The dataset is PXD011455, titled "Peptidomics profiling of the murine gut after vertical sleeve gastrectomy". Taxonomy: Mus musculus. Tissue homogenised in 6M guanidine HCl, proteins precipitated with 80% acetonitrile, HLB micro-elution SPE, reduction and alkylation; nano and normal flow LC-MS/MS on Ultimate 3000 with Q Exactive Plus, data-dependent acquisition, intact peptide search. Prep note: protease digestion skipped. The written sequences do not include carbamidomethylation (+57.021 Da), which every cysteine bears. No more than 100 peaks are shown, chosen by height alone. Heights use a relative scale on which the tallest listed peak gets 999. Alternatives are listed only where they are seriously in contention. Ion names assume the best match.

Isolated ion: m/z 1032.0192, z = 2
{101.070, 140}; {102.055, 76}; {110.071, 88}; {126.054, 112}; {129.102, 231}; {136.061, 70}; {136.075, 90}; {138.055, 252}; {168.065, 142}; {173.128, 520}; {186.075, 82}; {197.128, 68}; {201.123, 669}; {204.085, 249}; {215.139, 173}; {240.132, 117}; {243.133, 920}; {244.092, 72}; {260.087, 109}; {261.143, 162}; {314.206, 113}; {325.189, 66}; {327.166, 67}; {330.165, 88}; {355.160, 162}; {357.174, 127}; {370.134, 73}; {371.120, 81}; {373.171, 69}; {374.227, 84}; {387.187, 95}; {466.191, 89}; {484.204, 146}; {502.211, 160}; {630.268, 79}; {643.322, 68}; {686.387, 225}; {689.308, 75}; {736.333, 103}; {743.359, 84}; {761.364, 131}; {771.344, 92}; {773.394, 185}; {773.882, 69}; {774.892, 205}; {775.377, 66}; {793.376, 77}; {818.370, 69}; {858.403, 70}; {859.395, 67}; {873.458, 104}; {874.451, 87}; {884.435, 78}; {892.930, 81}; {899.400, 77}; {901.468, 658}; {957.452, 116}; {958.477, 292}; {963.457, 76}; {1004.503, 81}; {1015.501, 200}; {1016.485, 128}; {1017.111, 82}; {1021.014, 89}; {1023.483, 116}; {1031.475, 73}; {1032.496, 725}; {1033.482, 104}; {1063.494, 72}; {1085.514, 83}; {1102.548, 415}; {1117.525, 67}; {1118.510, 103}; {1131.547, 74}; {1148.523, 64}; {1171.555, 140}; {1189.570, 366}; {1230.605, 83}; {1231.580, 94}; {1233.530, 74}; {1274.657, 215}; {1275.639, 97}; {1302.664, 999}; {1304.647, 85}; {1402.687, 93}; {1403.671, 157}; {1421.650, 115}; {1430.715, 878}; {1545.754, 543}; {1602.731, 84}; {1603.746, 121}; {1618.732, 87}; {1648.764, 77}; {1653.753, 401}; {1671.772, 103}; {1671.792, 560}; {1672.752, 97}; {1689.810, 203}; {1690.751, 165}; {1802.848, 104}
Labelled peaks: 261.143 is y2 | 374.227 is y3 | 761.364 is y7 | 1648.764 is y16 | 201.123 is b2 | 314.206 is b3 | 686.387 is b6 | 901.468 is b8 | 958.477 is b9 | 1015.501 is b10 | 1102.548 is b11 | 1189.570 is b12 | 1302.664 is b13 | 1430.715 is b14 | 1545.754 is b15 | 773.394 is b15^2 | 1689.810 is b17 | 1802.848 is b18 | 243.133 is y2-18 | 743.359 is y7-18 | 884.435 is b8-17 | 1085.514 is b11-17 | 1171.555 is b12-18 | 643.322 is b13-17^2 | 793.376 is b16-17^2 | 1671.792 is b17-18 | 1672.752 is b17-17 | 892.930 is b18-18^2 | 957.452 is b19-18^2 | 173.128 is a2 | 1274.657 is a13 | 1023.483 is parent-17^2 | 197.128 is internal-LT-18 | 215.139 is internal-LT | 244.092 is internal-QD | 260.087 is internal-DGS | 330.165 is internal-LTD | 357.174 is internal-LQD | 373.171 is internal-DGSL | 387.187 is internal-GSLE | 101.070 is imm Q | 102.055 is imm E
Matches:
#1 TVLTDRSQGGSSLQDGSLEL [near certain, 99%]
Chemical formula: C84H143N25O35 | Monoisotopic mass: 2062.0178 Da | Precursor error: +2.9 ppm | Explained intensity: 60% | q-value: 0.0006 | Taxon: Mus musculus